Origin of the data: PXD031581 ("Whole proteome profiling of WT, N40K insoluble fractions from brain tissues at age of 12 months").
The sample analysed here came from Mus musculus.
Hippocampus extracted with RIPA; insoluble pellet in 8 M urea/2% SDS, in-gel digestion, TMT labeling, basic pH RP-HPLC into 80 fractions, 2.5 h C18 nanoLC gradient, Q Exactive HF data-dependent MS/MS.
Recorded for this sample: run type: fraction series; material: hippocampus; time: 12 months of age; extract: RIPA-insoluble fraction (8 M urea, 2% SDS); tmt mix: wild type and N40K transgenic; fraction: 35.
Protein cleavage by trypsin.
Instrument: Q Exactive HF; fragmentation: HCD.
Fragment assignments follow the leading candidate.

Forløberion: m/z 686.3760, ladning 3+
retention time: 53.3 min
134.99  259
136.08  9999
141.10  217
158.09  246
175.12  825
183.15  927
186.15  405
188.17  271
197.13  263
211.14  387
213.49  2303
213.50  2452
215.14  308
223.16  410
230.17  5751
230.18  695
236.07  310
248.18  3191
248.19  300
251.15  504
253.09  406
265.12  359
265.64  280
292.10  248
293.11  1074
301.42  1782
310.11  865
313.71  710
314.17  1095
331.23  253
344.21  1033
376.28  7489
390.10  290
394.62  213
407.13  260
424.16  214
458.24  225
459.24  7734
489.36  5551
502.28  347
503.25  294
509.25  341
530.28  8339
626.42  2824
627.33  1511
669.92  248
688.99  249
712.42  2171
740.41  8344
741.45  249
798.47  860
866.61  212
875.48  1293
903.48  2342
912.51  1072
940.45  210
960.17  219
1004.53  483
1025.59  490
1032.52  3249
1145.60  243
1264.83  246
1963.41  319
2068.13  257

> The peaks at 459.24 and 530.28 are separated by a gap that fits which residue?
Peak-to-peak difference 71.04; matches alanine (A), residue mass 71.04.

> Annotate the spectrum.
136.08 imm. Y | 740.41 b5 | 530.28 b3 | 459.24 b2 | 376.28 y1 | 230.17 whole tag | 489.36 y2 | 1032.52 b7 | 626.42 y3 | 903.48 b6 | 712.42 a5 | 627.33 b4 | 875.48 a6 | 293.11 internal YE | 912.51 y6 | 344.21 b1 | 183.15 internal PL-CO | 310.11 internal GDH | 798.47 y5 | 313.71 y3++ | 251.15 internal HL | 1025.59 y7 | 1004.53 a7 | 223.16 internal HL-CO | 253.09 internal DH | 211.14 internal PL | 265.12 internal YE-CO | 502.28 a3 | 503.25 internal PLYE | 741.45 y4 | 1145.60 b8 | 424.16 internal NGDH

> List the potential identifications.
(tmt)-NDAPLYEINGDHLK(tmt)
Assignment confidence: 99%